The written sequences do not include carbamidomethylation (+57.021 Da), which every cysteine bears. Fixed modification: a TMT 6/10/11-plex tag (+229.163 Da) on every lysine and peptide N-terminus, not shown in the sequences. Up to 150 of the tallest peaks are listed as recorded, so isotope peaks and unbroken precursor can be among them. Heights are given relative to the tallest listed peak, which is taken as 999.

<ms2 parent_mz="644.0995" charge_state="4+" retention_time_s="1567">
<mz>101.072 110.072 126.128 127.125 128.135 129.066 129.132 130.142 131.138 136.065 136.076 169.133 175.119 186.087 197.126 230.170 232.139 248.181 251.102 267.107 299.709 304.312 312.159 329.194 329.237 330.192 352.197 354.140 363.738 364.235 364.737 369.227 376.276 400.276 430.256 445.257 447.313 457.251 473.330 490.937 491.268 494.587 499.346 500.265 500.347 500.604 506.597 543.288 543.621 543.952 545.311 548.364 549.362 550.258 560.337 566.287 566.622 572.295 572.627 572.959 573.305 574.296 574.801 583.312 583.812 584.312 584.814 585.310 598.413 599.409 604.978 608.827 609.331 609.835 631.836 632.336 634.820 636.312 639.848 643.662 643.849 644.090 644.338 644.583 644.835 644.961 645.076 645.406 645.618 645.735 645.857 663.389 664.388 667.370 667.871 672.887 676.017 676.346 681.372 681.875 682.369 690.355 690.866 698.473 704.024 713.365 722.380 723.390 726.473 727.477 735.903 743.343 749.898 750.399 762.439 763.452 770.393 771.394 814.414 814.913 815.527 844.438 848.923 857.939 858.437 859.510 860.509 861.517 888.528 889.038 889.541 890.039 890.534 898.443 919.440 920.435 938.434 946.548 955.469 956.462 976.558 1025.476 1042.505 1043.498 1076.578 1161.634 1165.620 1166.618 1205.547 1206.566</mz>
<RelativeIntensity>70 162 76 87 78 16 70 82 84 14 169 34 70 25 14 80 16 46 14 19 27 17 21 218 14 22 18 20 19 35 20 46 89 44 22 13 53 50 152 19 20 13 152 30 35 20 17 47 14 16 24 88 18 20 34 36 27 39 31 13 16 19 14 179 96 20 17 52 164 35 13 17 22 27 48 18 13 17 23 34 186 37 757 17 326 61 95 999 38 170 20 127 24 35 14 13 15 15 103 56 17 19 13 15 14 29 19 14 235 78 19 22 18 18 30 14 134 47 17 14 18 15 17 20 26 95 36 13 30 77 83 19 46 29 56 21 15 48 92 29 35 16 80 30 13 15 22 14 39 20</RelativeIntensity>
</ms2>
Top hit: RLLDEGHDPVHESPVDTAK (near certain, 99%)
Calculated monoisotopic mass: 2572.3651 Da
Mass error: +1.5 ppm
Share of listed intensity explained: 30%
Backbone bonds with an ion: 13 of 18
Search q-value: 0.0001
From protein: Secretogranin-1 (Chgb, O35314)
Location: 434-452
Organism: Rattus norvegicus
Precursor neutral mass: 2572.369 Da
Order taken from the database: R1-L2, L3-D4, G6-D8, P14-V15
Identified fragments: imm(H) (110.072); reporter (126.128); reporter (127.125); reporter (128.135); reporter (129.132); reporter (130.142); reporter (131.138); cleaved tag (230.170); int. HES (354.140); b4 2+ (364.235); b4 2+ 13C (364.737); y1 (376.276); y6 2+ (430.256); y2 (447.313); b2 (499.346); b11 3+ (500.265); b2 13C (500.347); b12 3+ (543.288); b12 3+ 13C (543.621); b12 3+ 13C2 (543.952); y3 (548.364); y3 13C (549.362); int. PVHES (550.258); b13 3+ (572.295); b13 3+ 13C (572.627); b13 3+ 13C2 (572.959); y14 3+ (573.305); b8-H2O 2+ (574.296); b8-H2O 2+ 13C (574.801); b8 2+ (583.312); b8 2+ 13C (583.812); b8 2+ 13C2 (584.312); b8 2+ 13C3 (584.814); b9 2+ (631.836); b9 2+ 13C (632.336); p-NH3 4+ (639.848); y4 (663.389); y4 13C (664.388); b16 3+ (676.017); b16 3+ 13C (676.346); b10 2+ (681.372); b10 2+ 13C (681.875); b11 2+ (749.898); b11 2+ 13C (750.399); b12 2+ (814.414); b12 2+ 13C (814.913); b13-H2O 2+ (848.923); b13 2+ (857.939); b13 2+ 13C (858.437); y6 (859.510); y6 13C (860.509); y6 13C2 (861.517); y7 (946.548); b8 (1165.620); b8 13C (1166.618)

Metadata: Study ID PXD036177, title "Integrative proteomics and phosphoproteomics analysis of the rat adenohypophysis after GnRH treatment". The sample originates from Rattus norvegicus. Sample details: material: adenohypophysis; multiplexed conditions: negative control and GnRH (gonadorelin) treated. Proteins were cut into peptides with trypsin. Instrument used: Q Exactive HF. Fragmentation used: HCD.